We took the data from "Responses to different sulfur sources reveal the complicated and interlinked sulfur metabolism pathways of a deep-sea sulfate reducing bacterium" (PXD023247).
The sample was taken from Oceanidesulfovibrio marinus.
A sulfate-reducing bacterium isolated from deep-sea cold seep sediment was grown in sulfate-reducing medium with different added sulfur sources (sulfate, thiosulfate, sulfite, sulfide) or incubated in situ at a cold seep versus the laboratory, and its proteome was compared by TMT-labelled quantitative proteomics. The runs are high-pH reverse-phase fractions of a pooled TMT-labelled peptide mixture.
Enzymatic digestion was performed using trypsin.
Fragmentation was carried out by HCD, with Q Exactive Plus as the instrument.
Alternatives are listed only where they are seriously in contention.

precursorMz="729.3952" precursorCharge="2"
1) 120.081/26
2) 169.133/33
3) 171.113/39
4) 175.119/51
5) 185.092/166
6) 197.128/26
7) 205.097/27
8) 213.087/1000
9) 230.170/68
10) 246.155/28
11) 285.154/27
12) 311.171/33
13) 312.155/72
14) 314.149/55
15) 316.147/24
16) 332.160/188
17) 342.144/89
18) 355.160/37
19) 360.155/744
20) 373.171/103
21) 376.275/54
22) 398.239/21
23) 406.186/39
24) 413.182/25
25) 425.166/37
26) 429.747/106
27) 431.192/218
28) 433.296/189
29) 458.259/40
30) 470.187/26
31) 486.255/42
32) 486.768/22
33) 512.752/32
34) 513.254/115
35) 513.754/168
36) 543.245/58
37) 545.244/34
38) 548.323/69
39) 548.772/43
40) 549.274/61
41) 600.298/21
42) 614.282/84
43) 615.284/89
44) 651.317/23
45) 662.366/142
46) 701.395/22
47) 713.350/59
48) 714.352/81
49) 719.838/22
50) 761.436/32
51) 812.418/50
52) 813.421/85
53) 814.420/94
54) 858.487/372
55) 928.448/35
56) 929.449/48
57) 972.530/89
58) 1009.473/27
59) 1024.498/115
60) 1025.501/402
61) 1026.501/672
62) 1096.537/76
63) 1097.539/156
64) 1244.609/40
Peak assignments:
| m/z | ion |
|---|---|
| 376.275 | y1 |
| 433.296 | y2 |
| 548.323 | y3 |
| 662.366 | y4 |
| 761.436 | y5 |
| 858.487 | y6 |
| 429.747 | y6++ |
| 972.530 | y7 |
| 486.768 | y7++ |
| 316.147 | b3 |
| 373.171 | b4 |
| 486.255 | b5 |
| 600.298 | b6 |
| 355.160 | b4-H2O |
| 458.259 | a5 |
| 285.154 | int(GLN) |
| 311.171 | int(NPV) |
| 398.239 | int(LGLN) |
| 230.170 | cleaved tag |
Suggested sequence: SDLGLNPVNDGK[+229.1629] [0.99]
Molecular formula: C59[13C]4H105N16[15N]O22; Precursor mass error: +2.3 ppm; Share of listed intensity explained: 21%; Protein match: Ribosome-recycling factor (frr, A0A6P1ZM55); Precursor neutral mass: 1456.776 Da